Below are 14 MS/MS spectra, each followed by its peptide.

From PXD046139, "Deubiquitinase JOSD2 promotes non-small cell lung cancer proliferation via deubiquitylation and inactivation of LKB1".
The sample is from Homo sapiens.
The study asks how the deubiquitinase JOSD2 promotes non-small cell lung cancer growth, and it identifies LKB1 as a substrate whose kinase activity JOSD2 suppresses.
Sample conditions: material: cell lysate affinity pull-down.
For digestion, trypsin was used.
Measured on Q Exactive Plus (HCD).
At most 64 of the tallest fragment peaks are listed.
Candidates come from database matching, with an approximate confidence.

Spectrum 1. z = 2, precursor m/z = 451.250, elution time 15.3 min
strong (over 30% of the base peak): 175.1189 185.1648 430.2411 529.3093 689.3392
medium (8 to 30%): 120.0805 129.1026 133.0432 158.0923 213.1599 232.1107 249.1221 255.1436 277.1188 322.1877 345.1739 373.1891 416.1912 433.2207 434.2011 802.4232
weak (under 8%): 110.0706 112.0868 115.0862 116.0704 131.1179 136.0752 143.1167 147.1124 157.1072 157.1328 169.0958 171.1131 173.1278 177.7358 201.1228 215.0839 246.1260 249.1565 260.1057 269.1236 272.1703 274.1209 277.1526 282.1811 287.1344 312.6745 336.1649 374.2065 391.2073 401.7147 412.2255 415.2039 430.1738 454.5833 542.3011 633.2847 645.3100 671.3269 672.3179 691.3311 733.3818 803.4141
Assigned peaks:
112.0868,immonium R-NH3
133.0432,immonium C(cam)
157.1072,y1-H2O
158.0923,y1-NH3
175.1189,y1
185.1648,a2
213.1599,b2
232.1107,int C[+57.0215]V-CO
246.1260,int LC[+57.0215]-CO
255.1436,y2-NH3
260.1057,int C[+57.0215]V
272.1703,y2
274.1209,int LC[+57.0215]
336.1649,y6-H2O++
345.1739,y6++
373.1891,b3
401.7147,y7++
412.2255,y4-H2O
430.2411,y4
529.3093,y5
671.3269,y6-H2O
672.3179,y6-NH3
689.3392,y6
802.4232,y7
Peptide: VLC[+57.0215]VGTPR, 0.99
Mods: carbamidomethylation on C3
Bond coverage: 6 of 7
Observed mass: 900.485 Da
Residues the ladder does not order: G5-T6

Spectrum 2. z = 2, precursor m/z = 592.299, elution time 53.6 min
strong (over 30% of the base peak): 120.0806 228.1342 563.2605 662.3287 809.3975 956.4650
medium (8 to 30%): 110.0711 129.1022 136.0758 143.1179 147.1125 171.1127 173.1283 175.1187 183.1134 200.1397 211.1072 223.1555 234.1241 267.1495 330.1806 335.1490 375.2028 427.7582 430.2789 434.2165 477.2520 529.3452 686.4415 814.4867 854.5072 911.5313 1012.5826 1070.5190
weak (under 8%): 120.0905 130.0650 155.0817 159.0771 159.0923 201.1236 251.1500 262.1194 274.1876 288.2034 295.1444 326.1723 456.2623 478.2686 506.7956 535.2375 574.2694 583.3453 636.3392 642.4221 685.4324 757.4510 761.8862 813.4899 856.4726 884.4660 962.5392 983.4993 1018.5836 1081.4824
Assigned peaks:
120.0806,immonium F
175.1187,y1
200.1397,a2
211.1072,b2-NH3
228.1342,b2
234.1241,int NF-CO
262.1194,int NF
267.1495,int FF-CO
295.1444,int FF
335.1490,y2
375.2028,b3
434.2165,y3
563.2605,y4
662.3287,y5
809.3975,y6
956.4650,y7
Peptide: LNFFVEVC[+57.0215]R, 0.99
Mods: carbamidomethylation on C8
Bond coverage: 7 of 8
Observed mass: 1182.583 Da
Residues the ladder does not order: L1-N2

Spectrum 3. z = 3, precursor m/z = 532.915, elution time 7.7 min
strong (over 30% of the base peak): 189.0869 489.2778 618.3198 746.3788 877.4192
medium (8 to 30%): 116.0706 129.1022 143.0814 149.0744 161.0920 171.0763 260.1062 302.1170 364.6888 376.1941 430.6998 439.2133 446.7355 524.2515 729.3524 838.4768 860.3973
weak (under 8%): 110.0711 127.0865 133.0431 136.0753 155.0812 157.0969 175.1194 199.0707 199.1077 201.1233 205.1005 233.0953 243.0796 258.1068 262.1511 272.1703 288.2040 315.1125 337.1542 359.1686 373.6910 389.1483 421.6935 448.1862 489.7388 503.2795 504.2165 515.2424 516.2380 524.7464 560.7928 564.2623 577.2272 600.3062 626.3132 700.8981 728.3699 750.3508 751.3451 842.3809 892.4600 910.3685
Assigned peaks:
110.0711,immonium H
175.1194,y1
189.0869,a2
199.0707,b2-H2O
272.1703,y2
446.7355,y7++
503.2795,y8++
560.7928,y9++
626.3132,y10++
892.4600,y7
Peptide: ESEMDLPEHKEPR, 0.90
Mods: none
Bond coverage: 6 of 12
Observed mass: 1595.723 Da
Residues the ladder does not order: E1-E3, P7-E11

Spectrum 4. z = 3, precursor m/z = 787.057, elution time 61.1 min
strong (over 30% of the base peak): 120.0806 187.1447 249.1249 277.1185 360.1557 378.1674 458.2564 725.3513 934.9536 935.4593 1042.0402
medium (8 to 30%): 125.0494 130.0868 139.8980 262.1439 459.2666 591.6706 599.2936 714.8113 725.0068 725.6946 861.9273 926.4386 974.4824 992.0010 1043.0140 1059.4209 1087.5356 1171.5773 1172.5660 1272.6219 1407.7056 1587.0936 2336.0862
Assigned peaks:
120.0806,immonium F
130.0868,y1-NH3
249.1249,a2
262.1439,y2
277.1185,b2
360.1557,b3-H2O
378.1674,b3
458.2564,y4
725.3513,b6
926.4386,y17-NH3++
934.9536,y17++
935.4593,b8-NH3
1042.0402,y19++
1171.5773,y11
1407.7056,y13
Peptide: FETIFSNLHVADNANLDPVDK, 0.90
Mods: none
Bond coverage: 8 of 20
Observed mass: 2358.149 Da
Residues the ladder does not order: F1-E2, F5-S6, N7-L8, H9-V10, A11-D17, P18-V19, D20-K21

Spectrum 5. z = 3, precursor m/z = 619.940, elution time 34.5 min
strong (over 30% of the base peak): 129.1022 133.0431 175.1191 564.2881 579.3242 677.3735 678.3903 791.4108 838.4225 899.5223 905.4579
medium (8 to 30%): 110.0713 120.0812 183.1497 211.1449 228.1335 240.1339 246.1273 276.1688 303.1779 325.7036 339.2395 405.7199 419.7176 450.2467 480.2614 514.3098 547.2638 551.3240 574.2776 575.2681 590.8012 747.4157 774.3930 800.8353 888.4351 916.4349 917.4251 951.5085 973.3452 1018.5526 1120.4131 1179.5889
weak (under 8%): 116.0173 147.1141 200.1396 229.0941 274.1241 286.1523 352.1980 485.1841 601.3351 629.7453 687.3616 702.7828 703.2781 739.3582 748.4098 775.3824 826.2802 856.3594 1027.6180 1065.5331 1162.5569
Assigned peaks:
110.0713,immonium H
120.0812,immonium F
133.0431,immonium C(cam)
175.1191,y1
240.1339,b2-H2O
601.3351,b5
702.7828,y10++
703.2781,y10++ M+1
800.8353,y12++
826.2802,y6
856.3594,y13-H2O++
973.3452,y7
1120.4131,y8
Peptide: KEPVFHFFC[+57.0215]DTC[+57.0215]DR, 0.90
Mods: carbamidomethylation on C9 and carbamidomethylation on C12
Bond coverage: 7 of 13
Observed mass: 1856.798 Da
Residues the ladder does not order: K1-E2, P3-V4, C9-D13

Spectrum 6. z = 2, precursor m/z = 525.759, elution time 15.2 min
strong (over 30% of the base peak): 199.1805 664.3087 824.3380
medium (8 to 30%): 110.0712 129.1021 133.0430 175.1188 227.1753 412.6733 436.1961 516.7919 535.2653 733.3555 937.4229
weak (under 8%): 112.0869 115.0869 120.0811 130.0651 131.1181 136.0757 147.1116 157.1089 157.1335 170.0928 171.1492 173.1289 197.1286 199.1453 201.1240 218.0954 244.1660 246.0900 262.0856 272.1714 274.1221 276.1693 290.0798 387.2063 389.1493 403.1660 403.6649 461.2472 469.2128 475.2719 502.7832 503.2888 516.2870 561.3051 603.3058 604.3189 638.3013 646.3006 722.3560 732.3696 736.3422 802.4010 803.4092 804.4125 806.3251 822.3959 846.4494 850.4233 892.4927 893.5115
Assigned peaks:
112.0869,immonium R-NH3
133.0430,immonium C(cam)
157.1089,y1-H2O
175.1188,y1
199.1805,a2
227.1753,b2
262.0856,int C[+57.0215]T
274.1221,int LC[+57.0215]
276.1693,y2
290.0798,int C[+57.0215]E
387.2063,b3
389.1493,int C[+57.0215]EV
403.1660,int LC[+57.0215]E
403.6649,y6-H2O++
412.6733,y6++
436.1961,y3
469.2128,y7++
535.2653,y4
646.3006,y5-H2O
664.3087,y5
806.3251,y6-H2O
824.3380,y6
937.4229,y7
Peptide: LLC[+57.0215]EVC[+57.0215]TR, 0.99
Mods: carbamidomethylation on C3 and carbamidomethylation on C6
Bond coverage: 7 of 7
Observed mass: 1049.503 Da
Residues the ladder does not order: none

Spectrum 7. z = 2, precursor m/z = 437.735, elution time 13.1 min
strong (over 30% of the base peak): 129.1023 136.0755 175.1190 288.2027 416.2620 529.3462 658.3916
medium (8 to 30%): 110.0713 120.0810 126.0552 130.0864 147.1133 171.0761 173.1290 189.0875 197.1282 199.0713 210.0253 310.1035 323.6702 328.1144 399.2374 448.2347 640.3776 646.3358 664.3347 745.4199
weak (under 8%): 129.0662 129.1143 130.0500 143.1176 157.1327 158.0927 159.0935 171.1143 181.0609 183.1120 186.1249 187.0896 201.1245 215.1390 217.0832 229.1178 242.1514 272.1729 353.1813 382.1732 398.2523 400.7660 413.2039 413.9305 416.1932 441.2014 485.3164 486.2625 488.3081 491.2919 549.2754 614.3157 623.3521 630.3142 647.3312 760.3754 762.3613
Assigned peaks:
129.1143,immonium R
158.0927,y1-NH3
175.1190,y1
189.0875,a2
199.0713,b2-H2O
217.0832,b2
288.2027,y2
328.1144,b3-H2O
398.2523,y3-H2O
399.2374,y3-NH3
416.2620,y3
441.2014,b4-H2O
529.3462,y4
640.3776,y5-H2O
658.3916,y5
745.4199,y6
Peptide: ESEIQLR, 0.99
Mods: none
Bond coverage: 6 of 6
Observed mass: 873.455 Da
Residues the ladder does not order: none

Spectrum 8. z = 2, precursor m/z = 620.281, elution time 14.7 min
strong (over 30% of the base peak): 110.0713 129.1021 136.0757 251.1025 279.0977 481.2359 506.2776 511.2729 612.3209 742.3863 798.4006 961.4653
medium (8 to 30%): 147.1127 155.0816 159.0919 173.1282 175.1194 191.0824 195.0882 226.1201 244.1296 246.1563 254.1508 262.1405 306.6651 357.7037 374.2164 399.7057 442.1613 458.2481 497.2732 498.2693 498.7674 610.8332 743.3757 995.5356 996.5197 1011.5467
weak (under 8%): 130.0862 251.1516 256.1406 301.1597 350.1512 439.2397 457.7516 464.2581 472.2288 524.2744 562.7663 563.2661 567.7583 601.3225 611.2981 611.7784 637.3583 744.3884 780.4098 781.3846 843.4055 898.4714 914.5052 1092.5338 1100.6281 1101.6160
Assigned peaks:
110.0713,immonium H
136.0757,immonium Y
159.0919,immonium W
175.1194,y1
246.1563,y2
251.1025,a2
256.1406,y4++
279.0977,b2
306.6651,y5++
350.1512,int YW
374.2164,y3
399.7057,y6++
442.1613,b3
472.2288,y7-H2O++
481.2359,y7++
511.2729,y4
562.7663,y8++
563.2661,y8++ M+1
612.3209,y5
798.4006,y6
961.4653,y7
Peptide: DYYWTHQAR, 0.99
Mods: none
Bond coverage: 8 of 8
Observed mass: 1238.547 Da
Residues the ladder does not order: none

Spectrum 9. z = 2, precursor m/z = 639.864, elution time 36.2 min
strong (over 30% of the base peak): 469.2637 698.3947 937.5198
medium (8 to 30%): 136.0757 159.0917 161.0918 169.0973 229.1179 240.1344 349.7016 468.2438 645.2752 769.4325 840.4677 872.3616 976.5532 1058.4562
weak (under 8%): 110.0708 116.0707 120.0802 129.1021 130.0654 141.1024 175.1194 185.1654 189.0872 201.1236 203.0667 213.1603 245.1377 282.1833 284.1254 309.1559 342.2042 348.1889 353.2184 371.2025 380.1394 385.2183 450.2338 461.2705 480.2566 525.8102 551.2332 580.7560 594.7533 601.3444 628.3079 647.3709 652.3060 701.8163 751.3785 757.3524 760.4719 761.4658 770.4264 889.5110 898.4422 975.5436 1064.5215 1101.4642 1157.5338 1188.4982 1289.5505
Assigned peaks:
141.1024,int PA-CO
169.0973,int PA
175.1194,y1
201.1236,a2
229.1179,b2
240.1344,int PAA
282.1833,int LPA
342.2042,b3
349.7016,y7++
353.2184,int LPAA
385.2183,y8++
469.2637,y10++
525.8102,y11++
601.3444,y6
698.3947,y7
769.4325,y8
840.4677,y9
937.5198,y10
Peptide: LDLPAAPGAVQAR, 0.99
Mods: none
Bond coverage: 7 of 12
Observed mass: 1277.713 Da
Residues the ladder does not order: L1-D2, G8-A12

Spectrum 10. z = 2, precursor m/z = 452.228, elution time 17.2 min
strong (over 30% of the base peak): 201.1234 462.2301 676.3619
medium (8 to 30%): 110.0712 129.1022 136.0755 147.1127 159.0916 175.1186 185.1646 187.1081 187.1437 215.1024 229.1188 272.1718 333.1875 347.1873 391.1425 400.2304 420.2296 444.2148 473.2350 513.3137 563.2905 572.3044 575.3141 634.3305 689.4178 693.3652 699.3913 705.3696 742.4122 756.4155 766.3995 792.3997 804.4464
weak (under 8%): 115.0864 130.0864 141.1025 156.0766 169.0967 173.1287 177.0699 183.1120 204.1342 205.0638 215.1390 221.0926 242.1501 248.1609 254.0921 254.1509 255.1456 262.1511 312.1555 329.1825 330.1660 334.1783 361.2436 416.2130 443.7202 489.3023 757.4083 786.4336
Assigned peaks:
159.0916,immonium W
175.1186,y1
177.0699,a2
205.0638,b2
255.1456,y2-NH3
272.1718,y2
391.1425,b3
400.2304,y3
420.2296,parent-CH4SO++
513.3137,y4
699.3913,y5
756.4155,y6
Peptide: M[+15.9949]GWIQPR, 0.99
Mods: oxidation on M1
Bond coverage: 6 of 6
Observed mass: 902.441 Da
Residues the ladder does not order: none

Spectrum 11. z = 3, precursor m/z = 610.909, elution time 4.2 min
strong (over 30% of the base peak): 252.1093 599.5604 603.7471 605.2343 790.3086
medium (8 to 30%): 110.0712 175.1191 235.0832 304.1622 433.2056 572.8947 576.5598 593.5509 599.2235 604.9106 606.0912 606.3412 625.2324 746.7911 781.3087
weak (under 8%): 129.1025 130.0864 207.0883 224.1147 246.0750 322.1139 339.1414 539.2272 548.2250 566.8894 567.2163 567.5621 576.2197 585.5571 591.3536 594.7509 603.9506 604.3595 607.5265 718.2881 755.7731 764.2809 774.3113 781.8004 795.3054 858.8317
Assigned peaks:
110.0712,immonium H
175.1191,y1
224.1147,a2
235.0832,b2-NH3
252.1093,b2
304.1622,y2
322.1139,b3-NH3
339.1414,b3
433.2056,y3
539.2272,y8++
548.2250,y4
572.8947,y14+++
603.7471,y9++
604.9106,parent-H2O+++
605.2343,parent-NH3+++
625.2324,b6
718.2881,y11++
746.7911,y12++
755.7731,b13-NH3++
764.2809,b13++
781.3087,y13-H2O++
781.8004,y13-NH3++
790.3086,y13++
858.8317,y14++
Peptide: NHSGNDERDEEDEER, 0.99
Mods: none
Bond coverage: 10 of 14
Observed mass: 1829.705 Da
Residues the ladder does not order: N5-D6, R8-E11

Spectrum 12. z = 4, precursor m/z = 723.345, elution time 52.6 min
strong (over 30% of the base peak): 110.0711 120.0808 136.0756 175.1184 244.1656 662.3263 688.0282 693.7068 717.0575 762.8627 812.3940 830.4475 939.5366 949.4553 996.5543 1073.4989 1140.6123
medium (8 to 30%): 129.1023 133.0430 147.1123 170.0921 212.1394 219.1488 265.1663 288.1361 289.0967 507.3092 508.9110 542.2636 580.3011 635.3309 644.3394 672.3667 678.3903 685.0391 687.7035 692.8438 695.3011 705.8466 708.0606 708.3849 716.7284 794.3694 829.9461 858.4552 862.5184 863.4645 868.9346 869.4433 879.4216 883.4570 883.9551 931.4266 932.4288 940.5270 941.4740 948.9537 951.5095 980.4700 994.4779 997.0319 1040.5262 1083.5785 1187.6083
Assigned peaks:
110.0711,immonium H
120.0808,immonium F
133.0430,immonium C(cam)
175.1184,y1
219.1488,a2
508.9110,y13+++
662.3263,y11++
695.3011,y5
705.8466,y12++
762.8627,y13++
794.3694,y6
812.3940,y14++
868.9346,y15++
869.4433,y15++ M+1
931.4266,y7
932.4288,y7 M+1
948.9537,y16++
949.4553,y16++ M+1
980.4700,b17++
994.4779,b8
1073.4989,y9
Peptide: FVFHNTTFC[+57.0215]IVNSHLAAHVEDFER, 0.90
Mods: carbamidomethylation on C9
Bond coverage: 11 of 23
Observed mass: 2889.351 Da
Residues the ladder does not order: F1-F8, H14-L15, E20-E23

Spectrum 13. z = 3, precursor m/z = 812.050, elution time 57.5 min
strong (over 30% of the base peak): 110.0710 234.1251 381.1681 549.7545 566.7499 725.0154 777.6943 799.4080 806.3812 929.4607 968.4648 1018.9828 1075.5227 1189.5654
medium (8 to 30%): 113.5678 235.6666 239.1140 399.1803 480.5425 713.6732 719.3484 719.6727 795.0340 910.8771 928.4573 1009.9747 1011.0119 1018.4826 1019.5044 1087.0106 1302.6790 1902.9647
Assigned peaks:
110.0710,immonium H
234.1251,a2
239.1140,int HT
381.1681,b3-H2O
399.1803,b3
566.7499,b10++
725.0154,y18+++
799.4080,y6
806.3812,parent-NH3+++
928.4573,y7
929.4607,y7 M+1
1009.9747,y17-NH3++
1018.4826,y17++
1018.9828,y17++ M+1
1075.5227,y8
1087.0106,y18++
1189.5654,y9
Peptide: NFHTFSFGGHLNFEAYVQYR, 0.90
Mods: none
Bond coverage: 7 of 19
Observed mass: 2433.128 Da
Residues the ladder does not order: N1-F2, T4-H10, A15-R20

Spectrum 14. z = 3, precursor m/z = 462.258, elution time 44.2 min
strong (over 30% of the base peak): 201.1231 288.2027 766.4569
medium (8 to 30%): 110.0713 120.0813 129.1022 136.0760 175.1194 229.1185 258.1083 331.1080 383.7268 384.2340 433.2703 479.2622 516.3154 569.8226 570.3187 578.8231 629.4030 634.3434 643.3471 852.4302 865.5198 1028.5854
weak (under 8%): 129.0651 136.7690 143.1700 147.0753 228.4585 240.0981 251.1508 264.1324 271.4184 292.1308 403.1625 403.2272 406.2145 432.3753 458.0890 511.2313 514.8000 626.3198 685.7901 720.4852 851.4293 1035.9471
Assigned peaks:
110.0713,immonium H
136.0760,immonium Y
175.1194,y1
201.1231,a2
229.1185,b2
240.0981,int EQ-H2O
251.1508,int HL
258.1083,int EQ
264.1324,int QY-CO
288.2027,y2
292.1308,int QY
383.7268,y6++
403.2272,y3
433.2703,y7++
479.2622,int HLLD
514.8000,y8++
516.3154,y4
569.8226,y9-H2O++
570.3187,y9-NH3++
578.8231,y9++
629.4030,y5
634.3434,y10-H2O++
643.3471,y10++
766.4569,y6
851.4293,b7-H2O
852.4302,b7-NH3
865.5198,y7
1028.5854,y8
Peptide: VEQYVHLLDIR, 0.99
Mods: none
Bond coverage: 10 of 10
Observed mass: 1383.752 Da
Residues the ladder does not order: none